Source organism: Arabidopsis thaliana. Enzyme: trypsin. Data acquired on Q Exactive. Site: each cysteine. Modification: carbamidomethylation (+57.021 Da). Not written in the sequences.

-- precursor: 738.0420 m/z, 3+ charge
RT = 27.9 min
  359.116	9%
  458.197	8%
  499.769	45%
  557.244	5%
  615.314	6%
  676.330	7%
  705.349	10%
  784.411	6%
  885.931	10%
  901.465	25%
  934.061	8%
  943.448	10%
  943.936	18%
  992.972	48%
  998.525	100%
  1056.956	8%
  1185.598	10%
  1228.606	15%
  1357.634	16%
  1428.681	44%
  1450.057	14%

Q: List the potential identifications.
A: VKVDENVAETEPPKWWER - near certain

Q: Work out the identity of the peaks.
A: 676.330 -> y4; 901.465 -> y6; 998.525 -> y7; 499.769 -> y7²⁺; 1228.606 -> y9; 1357.634 -> y10; 1428.681 -> y11; 885.931 -> y14²⁺; 943.448 -> y15²⁺; 992.972 -> y16²⁺; 784.411 -> b7

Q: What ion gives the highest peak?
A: Ion: y7. m/z: 998.525. Corresponds to the last 7 residues (PPKWWER), charge 1+.